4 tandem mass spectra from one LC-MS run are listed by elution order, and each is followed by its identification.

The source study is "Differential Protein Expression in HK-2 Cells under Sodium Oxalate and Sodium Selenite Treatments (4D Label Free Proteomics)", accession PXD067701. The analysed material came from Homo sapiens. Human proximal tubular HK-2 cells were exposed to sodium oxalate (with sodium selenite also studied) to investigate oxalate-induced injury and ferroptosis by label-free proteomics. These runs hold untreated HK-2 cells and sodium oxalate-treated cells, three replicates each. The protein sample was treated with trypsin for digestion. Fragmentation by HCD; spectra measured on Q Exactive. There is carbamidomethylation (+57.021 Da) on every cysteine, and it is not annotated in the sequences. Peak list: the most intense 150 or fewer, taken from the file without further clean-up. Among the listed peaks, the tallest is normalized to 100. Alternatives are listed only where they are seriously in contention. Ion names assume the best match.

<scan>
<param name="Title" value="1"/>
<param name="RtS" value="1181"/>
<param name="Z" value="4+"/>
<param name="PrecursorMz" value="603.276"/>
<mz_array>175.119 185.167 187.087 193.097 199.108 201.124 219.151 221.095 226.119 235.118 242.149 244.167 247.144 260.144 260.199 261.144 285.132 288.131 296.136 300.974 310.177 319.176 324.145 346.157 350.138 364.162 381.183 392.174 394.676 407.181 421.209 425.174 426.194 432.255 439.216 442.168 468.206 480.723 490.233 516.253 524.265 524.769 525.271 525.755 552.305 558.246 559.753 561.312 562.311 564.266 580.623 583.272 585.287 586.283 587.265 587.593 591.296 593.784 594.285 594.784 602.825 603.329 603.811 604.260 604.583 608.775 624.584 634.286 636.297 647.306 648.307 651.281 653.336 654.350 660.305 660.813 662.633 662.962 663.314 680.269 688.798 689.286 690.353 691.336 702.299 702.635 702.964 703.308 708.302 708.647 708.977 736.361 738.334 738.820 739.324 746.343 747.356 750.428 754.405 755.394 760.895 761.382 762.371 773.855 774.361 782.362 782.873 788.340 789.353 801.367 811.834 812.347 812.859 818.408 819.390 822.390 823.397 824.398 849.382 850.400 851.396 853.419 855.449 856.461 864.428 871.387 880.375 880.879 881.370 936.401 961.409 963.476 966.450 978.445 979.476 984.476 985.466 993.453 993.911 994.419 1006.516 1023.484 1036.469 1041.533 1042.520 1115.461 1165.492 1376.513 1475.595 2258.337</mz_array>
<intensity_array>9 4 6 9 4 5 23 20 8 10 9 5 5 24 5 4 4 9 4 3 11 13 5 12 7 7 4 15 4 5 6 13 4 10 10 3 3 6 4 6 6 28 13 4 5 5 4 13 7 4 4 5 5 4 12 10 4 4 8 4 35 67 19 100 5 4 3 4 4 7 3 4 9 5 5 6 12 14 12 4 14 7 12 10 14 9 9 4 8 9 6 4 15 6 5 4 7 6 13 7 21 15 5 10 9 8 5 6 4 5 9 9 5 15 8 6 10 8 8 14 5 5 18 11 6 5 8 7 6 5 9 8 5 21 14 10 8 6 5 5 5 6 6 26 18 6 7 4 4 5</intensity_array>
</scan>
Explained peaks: 175.119 (y1) | 260.144 (a2) | 261.144 (a2 iso1) | 288.131 (b2) | 319.176 (y3) | 364.162 (int(HPE)) | 394.676 (b6^2+) | 407.181 (b3-H2O) | 432.255 (y4) | 468.206 (b7^2+) | 480.723 (y8-H2O^2+) | 558.246 (y9^2+) | 561.312 (y5) | 562.311 (y5 iso1) | 587.265 (y14^3+) | 608.775 (y10^2+) | 651.281 (b5) | 662.633 (y16^3+) | 662.962 (y16^3+ iso1) | 680.269 (y11-NH3^2+) | 688.798 (y11^2+) | 690.353 (y6) | 708.302 (y17^3+) | 738.334 (y12^2+) | 788.340 (b6) | 801.367 (y7-NH3) | 818.408 (y7) | 871.387 (y14-H2O^2+) | 880.375 (y14^2+) | 880.879 (y14^2+ iso1) | 936.401 (y15-NH3^2+) | 961.409 (y8-NH3) | 978.445 (y8) | 993.453 (y16^2+)
Sequence: TWHPEHFVCTHCQEEIGSR - confident
Modified residues: only the fixed ones; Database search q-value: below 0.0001; Source protein: Paxillin (PXN, P49023); Neutral mass: 2409.075 Da

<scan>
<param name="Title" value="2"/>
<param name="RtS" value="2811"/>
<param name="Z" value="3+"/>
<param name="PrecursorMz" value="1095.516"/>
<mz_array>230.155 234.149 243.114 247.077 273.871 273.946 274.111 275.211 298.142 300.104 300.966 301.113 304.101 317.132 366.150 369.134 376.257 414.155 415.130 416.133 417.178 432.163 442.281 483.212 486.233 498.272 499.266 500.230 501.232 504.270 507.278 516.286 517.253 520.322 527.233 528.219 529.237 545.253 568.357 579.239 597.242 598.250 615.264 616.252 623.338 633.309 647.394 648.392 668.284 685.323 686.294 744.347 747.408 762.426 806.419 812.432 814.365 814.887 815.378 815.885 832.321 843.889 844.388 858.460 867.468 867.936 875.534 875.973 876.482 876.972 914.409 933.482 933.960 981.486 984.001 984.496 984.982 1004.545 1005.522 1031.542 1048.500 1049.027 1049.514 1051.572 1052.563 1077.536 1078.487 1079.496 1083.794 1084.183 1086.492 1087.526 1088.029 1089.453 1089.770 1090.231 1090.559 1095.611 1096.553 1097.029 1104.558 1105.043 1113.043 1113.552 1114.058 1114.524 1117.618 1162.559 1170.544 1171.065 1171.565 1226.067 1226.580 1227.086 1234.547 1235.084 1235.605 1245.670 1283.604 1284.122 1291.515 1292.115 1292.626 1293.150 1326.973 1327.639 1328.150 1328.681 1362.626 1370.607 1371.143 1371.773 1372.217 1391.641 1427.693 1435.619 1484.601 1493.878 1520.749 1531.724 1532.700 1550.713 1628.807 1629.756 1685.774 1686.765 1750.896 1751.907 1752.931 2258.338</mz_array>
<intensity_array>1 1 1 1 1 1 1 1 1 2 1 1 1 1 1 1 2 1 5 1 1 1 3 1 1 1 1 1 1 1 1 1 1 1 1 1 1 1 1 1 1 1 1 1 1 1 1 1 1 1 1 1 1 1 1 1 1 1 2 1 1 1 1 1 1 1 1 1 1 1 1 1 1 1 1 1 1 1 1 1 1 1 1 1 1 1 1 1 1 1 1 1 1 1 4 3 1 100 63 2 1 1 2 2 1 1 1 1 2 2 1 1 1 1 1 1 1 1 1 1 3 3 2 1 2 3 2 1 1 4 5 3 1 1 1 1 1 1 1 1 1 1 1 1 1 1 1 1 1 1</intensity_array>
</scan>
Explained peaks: 275.211 (y2) | 300.104 (b3-NH3) | 304.101 (int(GMD)) | 317.132 (b3) | 376.257 (y3) | 414.155 (b4-H2O) | 415.130 (b4-NH3) | 416.133 (b4-NH3 iso1) | 432.163 (b4) | 527.233 (b5-H2O) | 528.219 (b5-NH3) | 545.253 (b5) | 623.338 (y10^2+) | 647.394 (y5) | 648.392 (y5 iso1) | 686.294 (b7-NH3) | 747.408 (y12^2+) | 762.426 (y6) | 858.460 (y7-NH3) | 875.973 (y14^2+) | 876.482 (y14^2+ iso1) | 933.482 (y15^2+) | 984.001 (y16^2+) | 984.496 (y16^2+ iso1) | 1004.545 (y8) | 1048.500 (y17^2+) | 1113.043 (y18^2+) | 1113.552 (y18^2+ iso1) | 1114.058 (y18^2+ iso2) | 1117.618 (y9) | 1170.544 (y19^2+) | 1226.067 (y20-NH3^2+) | 1245.670 (y10) | 1370.607 (y23^2+) | 1750.896 (y14) | 1751.907 (y14 iso1)
Sequence: QGMDLSANQDEETDQETFQLEIDRDTKK - confident
Modified residues: none; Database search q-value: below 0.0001; Source protein: Fascin (FSCN1, Q16658); Neutral mass: 3283.526 Da

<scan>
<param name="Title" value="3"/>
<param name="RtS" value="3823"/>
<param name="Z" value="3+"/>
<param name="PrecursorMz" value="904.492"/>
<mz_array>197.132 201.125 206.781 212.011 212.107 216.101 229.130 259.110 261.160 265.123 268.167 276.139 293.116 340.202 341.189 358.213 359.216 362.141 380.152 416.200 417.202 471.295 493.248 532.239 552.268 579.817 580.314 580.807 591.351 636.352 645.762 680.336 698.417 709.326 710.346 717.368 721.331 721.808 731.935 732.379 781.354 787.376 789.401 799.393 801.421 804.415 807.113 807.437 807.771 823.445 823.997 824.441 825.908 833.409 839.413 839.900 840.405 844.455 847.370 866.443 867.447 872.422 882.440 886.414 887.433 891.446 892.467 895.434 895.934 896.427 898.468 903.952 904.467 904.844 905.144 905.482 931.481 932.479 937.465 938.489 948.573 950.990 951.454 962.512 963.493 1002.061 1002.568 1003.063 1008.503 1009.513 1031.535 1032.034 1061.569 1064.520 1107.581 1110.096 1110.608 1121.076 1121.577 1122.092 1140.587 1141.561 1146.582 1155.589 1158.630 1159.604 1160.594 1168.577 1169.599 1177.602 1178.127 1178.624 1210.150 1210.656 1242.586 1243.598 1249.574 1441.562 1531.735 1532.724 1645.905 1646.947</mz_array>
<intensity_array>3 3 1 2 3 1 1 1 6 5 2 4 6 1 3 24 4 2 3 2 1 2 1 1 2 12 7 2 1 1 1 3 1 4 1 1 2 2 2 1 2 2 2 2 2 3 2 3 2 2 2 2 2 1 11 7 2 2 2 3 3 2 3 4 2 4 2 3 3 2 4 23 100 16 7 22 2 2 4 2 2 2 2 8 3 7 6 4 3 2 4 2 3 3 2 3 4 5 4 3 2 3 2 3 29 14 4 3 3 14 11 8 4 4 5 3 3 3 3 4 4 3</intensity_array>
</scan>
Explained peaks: 261.160 (y2) | 265.123 (a2) | 293.116 (b2) | 340.202 (y3-H2O) | 341.189 (y3-NH3) | 358.213 (y3) | 359.216 (y3 iso1) | 362.141 (b3-H2O) | 380.152 (b3) | 417.202 (int(SLTD)) | 471.295 (y4) | 698.417 (y6) | 731.935 (y13^2+) | 807.113 (y22^3+) | 825.908 (b15^2+) | 882.440 (b16^2+) | 898.468 (precursor-H2O^3+) | 948.573 (y8) | 1002.061 (y18^2+) | 1002.568 (y18^2+ iso1) | 1003.063 (y18^2+ iso2) | 1064.520 (b19^2+) | 1110.096 (y20^2+) | 1121.076 (b20^2+) | 1121.577 (b20^2+ iso1) | 1177.602 (b21^2+) | 1210.150 (y22^2+) | 1210.656 (y22^2+ iso1) | 1249.574 (b11)
Sequence: YESLTDPSKLDSGKELHINLIPNK - confident
Modified residues: none; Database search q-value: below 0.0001; Neutral mass: 2710.454 Da

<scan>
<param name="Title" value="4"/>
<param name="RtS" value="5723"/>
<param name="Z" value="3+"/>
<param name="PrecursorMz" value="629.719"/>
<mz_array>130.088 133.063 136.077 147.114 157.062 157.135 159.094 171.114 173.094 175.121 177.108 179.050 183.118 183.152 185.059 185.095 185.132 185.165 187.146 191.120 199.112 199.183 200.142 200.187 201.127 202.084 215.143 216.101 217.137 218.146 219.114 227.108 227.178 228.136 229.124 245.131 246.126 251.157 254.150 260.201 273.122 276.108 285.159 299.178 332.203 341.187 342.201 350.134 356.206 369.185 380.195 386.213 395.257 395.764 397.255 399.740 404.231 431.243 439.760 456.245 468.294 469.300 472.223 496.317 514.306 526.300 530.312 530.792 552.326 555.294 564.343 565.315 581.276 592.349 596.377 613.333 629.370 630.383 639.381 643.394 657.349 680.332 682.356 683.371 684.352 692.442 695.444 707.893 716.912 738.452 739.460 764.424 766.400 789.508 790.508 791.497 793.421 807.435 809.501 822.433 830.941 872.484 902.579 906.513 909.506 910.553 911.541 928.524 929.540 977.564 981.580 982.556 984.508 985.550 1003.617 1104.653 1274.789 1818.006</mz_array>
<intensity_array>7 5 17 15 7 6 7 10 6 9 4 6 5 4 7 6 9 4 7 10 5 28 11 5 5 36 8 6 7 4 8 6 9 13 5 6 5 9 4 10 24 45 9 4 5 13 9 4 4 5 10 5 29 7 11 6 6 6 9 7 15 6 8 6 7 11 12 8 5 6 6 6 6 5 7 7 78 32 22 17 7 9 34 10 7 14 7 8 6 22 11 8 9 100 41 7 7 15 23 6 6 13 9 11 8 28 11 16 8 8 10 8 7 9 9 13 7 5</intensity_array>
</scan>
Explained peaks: 130.088 (y1-NH3) | 147.114 (y1) | 185.059 (b2-NH3) | 202.084 (b2) | 245.131 (a3) | 260.201 (y2) | 273.122 (b3) | 285.159 (int(NIG)) | 369.185 (b4-NH3) | 386.213 (b4) | 395.257 (y7^2+) | 431.243 (int(PPVH)) | 496.317 (y4) | 530.312 (int(PPVHV)) | 613.333 (b6) | 643.394 (int(PPVHVI)) | 692.442 (y6) | 766.400 (b8-NH3) | 789.508 (y7) | 790.508 (y7 iso1) | 902.579 (y8) | 985.550 (b10) | 1003.617 (y9) | 1274.789 (y12)
Sequence: SNAINIGLTTLPPVHVIK - confident
Modified residues: none; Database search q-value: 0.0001; Source protein: FH1/FH2 domain-containing protein 1 (FHOD1, Q9Y613); Neutral mass: 1886.135 Da
Probable co-eluting peptide: LIDLHTNVATAVLEHIK (3+, m/z 629.70): 227.178 (b2) | 526.300 (y4) | 592.349 (b5) | 738.452 (y6) | 906.513 (b8) | 981.580 (y9)